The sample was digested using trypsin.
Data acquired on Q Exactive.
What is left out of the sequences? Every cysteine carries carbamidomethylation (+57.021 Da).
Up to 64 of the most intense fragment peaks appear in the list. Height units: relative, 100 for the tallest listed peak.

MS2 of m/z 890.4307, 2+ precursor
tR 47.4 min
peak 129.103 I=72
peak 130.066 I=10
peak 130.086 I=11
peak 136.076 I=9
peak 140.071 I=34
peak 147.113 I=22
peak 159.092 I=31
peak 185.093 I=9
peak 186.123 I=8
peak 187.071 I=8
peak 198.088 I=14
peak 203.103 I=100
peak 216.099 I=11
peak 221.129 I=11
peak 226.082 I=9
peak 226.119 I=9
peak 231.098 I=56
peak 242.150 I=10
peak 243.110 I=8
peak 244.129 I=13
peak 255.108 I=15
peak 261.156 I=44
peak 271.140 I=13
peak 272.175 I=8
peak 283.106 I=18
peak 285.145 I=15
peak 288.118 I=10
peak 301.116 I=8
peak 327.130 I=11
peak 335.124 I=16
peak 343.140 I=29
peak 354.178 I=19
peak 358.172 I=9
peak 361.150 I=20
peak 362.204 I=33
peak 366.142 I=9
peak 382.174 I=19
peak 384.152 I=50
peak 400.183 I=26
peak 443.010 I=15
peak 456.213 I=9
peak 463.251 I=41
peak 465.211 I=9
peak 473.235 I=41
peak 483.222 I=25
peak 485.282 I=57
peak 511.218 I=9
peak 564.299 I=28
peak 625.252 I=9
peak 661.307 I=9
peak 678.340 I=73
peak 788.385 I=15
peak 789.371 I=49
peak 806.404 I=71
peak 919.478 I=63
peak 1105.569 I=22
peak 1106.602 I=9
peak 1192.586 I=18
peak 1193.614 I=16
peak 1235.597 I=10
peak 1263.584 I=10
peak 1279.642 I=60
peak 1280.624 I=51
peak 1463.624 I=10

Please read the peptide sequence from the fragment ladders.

The precursor, m/z 890.4307 with charge state 2+, has neutral mass 1778.847 Da.

From a start of water plus a proton (19.018), the y ions read from the C-terminal end:
y1 147.113: +128.095 = K
y2 261.156: +114.043 = N
y3 362.204: +101.048 = T
y4 463.251: +101.047 = T
y5 564.299: +101.048 = T
y6 678.340: +114.041 = N
y7 806.404: +128.064 = Q
y8 919.478: +113.074 = L/I
y9 1105.569: +186.091 = W
y10 1192.586: +87.017 = S
Difference between MH+ and the last y ion: 587.27 = a gap that this step does not resolve

b series, N-terminal end first, starting from the mass of a proton (1.007):
b2 231.098: +230.091 = a gap (could be E + T, or M + V, in either order)
b3 288.118: +57.020 = G

Across the two ladders, b 288.118 to the complement of y 1192.586: 300.16 = a gap that this step does not resolve

Result: [230.091 Da]G[300.16 Da]SWLQNTTTNK, incomplete where a mass is shown. Mass does not tell L from I, so L stands for either.

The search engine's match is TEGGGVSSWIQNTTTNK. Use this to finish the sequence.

The gap of 230.091 is TE, calculated 230.090.
The gap of 300.16 is GGVS, calculated 300.143.
Calculated mass 1778.844 Da; observed 1778.847 Da.

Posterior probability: 0.99
Peak identities: 147.113 -> y1 +K; 261.156 -> y2 +N; 362.204 -> y3 +T; 463.251 -> y4 +T; 564.299 -> y5 +T; 678.340 -> y6 +N; 806.404 -> y7 +Q; 919.478 -> y8 +I; 1105.569 -> y9 +W; 1192.586 -> y10 +S; 1279.642 -> y11 +S; 231.098 -> b2 +TE; 288.118 -> b3 +G; 129.103 -> y1-H2O; 130.086 -> y1-NH3; 244.129 -> y2-NH3; 661.307 -> y6-NH3; 788.385 -> y7-H2O; 789.371 -> y7-NH3; 327.130 -> b4-H2O; 384.152 -> b5-H2O; 483.222 -> b6-H2O; 203.103 -> a2; 187.071 -> internal EG; 198.088 -> internal NT-H2O; 216.099 -> internal NT; 242.150 -> internal IQ; 243.110 -> internal QN; 271.140 -> internal GGGV; 301.116 -> internal EGGG; 343.140 -> internal SSW-H2O; 361.150 -> internal SSW; 159.092 -> imm(W)